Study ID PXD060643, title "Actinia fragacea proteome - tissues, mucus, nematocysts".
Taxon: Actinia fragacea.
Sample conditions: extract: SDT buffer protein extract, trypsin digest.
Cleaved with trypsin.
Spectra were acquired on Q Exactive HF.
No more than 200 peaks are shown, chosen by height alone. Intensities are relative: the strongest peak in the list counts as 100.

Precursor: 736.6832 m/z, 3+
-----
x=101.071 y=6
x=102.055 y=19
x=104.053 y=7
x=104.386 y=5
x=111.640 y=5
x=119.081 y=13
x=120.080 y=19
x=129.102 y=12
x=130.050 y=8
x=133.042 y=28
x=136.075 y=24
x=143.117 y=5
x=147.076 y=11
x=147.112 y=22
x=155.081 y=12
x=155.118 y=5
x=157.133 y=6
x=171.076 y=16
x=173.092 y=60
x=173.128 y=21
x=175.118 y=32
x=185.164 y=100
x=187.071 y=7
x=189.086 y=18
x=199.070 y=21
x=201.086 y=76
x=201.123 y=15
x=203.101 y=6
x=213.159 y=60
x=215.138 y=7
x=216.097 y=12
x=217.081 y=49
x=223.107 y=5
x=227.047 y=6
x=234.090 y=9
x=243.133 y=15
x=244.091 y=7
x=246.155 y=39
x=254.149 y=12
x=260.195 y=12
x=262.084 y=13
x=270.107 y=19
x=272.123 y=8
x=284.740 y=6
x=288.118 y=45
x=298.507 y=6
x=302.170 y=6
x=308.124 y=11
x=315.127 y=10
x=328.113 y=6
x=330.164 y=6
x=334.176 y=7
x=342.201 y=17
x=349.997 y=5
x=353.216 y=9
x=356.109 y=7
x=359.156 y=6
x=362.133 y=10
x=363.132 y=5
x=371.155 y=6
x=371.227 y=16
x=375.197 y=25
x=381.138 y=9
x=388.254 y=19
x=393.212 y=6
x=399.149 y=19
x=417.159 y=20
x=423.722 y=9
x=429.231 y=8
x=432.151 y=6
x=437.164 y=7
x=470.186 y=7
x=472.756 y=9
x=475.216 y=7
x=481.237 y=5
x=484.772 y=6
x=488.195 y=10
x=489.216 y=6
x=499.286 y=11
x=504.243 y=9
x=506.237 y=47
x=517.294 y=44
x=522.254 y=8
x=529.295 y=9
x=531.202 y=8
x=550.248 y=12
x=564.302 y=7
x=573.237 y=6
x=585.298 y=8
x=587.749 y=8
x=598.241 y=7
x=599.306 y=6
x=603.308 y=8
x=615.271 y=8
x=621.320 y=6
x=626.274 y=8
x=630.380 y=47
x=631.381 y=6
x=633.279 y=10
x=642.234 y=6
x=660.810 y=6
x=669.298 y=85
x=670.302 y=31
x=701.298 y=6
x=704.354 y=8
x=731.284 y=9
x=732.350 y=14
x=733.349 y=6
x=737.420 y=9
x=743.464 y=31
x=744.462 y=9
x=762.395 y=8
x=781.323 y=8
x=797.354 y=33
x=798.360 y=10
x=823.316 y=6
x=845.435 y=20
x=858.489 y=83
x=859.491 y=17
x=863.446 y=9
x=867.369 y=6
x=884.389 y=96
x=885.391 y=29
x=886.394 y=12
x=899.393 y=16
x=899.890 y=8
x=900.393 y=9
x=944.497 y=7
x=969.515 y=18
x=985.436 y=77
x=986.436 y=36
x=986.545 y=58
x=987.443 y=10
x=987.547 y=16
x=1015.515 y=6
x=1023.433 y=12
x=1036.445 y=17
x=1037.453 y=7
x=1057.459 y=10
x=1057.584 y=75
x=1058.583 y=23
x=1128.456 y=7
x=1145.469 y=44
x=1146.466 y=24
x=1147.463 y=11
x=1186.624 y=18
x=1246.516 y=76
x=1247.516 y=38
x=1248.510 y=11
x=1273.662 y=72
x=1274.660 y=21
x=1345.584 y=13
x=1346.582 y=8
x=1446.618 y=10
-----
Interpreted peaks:
- 175.118: y(1) +R
- 246.155: y(2) +A
- 375.197: y(3) +E
- 506.237: y(4) +M
- 669.298: y(5) +Y
- 797.354: y(6) +Q
- 884.389: y(7) +S
- 985.436: y(8) +T
- 1145.469: y(9) +C(+57.02)
- 573.237: y(9)^2+
- 1246.516: y(10) +T
- 1345.584: y(11) +V
- 1446.618: y(12) +T
- 213.159: b(2) +VL
- 342.201: b(3) +E
- 429.231: b(4) +S
- 762.395: b(7) +YGL
- 863.446: b(8) +T
- 867.369: y(7)-NH3
- 845.435: b(8)-H2O
- 944.497: b(9)-H2O
- 185.164: a(2)
- 302.170: internal-TVT
- 308.124: internal-SYG
- 330.164: internal-LES
- 334.176: internal-YGL
- 363.132: internal-TC(+57.02)T
- 371.227: internal-GLTV
- 437.164: internal-ESYG
- 101.071: immonium Q
- 102.055: immonium E
- 104.053: immonium M
- 133.042: immonium C(cam)
- 136.075: immonium Y
- 670.302: y(5) M+1
- 798.360: y(6) M+1
- 885.391: y(7) M+1
- 886.394: y(7) M+2
- 986.436: y(8) M+1
- 987.443: y(8) M+2
- 1146.466: y(9) M+1
- 1147.463: y(9) M+2
- 1247.516: y(10) M+1
- 1248.510: y(10) M+2
- 1346.582: y(11) M+1
Putative peptide: VLESYGLTVTC(+57.02)TSQYMEAR
Estimated confidence: 99%
Modified residues: carbamidomethylation on C11; Elemental formula: C94H150N24O33S2; Monoisotopic mass: 2207.0239 Da; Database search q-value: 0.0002; Protein: ZP domain-containing protein-like (LOC116286477, A0A6P8H8V9); Protein positions: 43-61; Neutral mass: 2207.028 Da; Residues the ladder does not order: V1-L2, Y5-L7